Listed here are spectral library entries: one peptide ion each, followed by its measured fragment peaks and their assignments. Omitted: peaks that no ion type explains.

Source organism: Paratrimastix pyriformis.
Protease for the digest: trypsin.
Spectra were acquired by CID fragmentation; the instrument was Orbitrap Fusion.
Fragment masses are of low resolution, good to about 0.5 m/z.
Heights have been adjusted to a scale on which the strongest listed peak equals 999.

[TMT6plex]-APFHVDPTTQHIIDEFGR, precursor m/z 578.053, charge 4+
341.95 450 b4^2
379.30 65 y3
391.45 142 b5^2
448.94 817 b6^2
487.82 999 b11^3
493.95 120 y8^2
508.26 115 y4
509.23 36 y4 13C
525.53 652 b12^3
563.14 147 b13^3
601.56 126 b14^3
623.33 210 y5
624.42 46 y5 13C
644.70 105 b15^3
662.74 422 b10^2
707.65 920 y12^2
731.19 253 b11^2
736.33 578 y6
737.48 300 y6 13C
765.19 282 y13^2
814.51 190 y14^2
849.42 154 y7
850.46 80 y7 13C
Confidence: 99%

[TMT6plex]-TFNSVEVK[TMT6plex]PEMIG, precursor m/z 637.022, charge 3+
503.85 30 b7^2
546.29 287 y5
547.44 107 y5 13C
574.52 116 b3-18 or b11^3
682.67 999 b8^2
795.74 36 b10^2
861.40 112 b11^2
Confidence: 99%